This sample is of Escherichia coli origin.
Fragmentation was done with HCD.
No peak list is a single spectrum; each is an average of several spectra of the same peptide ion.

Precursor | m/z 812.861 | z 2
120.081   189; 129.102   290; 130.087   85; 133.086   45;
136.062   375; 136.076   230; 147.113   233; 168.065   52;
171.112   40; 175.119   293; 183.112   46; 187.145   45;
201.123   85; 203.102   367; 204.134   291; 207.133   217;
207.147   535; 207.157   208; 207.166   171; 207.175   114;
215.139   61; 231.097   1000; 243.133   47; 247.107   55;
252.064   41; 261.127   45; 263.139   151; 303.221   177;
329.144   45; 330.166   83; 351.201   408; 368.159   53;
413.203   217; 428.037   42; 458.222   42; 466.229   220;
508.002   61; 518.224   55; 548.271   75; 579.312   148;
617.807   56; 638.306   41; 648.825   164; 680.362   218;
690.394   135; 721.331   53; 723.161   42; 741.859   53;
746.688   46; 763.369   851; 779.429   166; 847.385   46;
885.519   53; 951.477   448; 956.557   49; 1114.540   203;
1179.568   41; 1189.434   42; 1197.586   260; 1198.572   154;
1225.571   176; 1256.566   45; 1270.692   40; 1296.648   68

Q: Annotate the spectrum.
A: 147.11 (y1) | 204.13 (y2) | 351.20 (y3) | 466.23 (y4) | 579.31 (y5) | 680.36 (y6) | 779.43 (y7) | 951.48 (y9) | 1114.54 (y10) | 231.10 (b2) | 330.17 (b3) | 129.10 (y1-H2O) | 130.09 (y1-NH3) | 1197.59 (y11-H3PO4) | 1296.65 (y12-H3PO4) | 648.83 (y12-H3PO4++) | 413.20 (b4-H3PO4) | 847.39 (b8-H3PO4) | 203.10 (a2) | 183.11 (internal-VT-H2O) | 187.15 (internal-TL-CO) | 201.12 (internal-VT) | 215.14 (internal-TL) | 120.08 (imm F) | 136.08 (imm Y) | 1198.57 (y11-H3PO4 13C)

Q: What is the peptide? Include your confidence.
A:
- TEVT(ph)YGDVTLDFGK - 99%

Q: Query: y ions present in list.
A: y1, y2, y3, y4, y5, y6, y7, y9 and y10.

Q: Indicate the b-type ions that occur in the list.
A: b2 and b3.

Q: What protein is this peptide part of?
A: Lysine--tRNA ligase (lysS, P0A8N3), residues 309 to 322.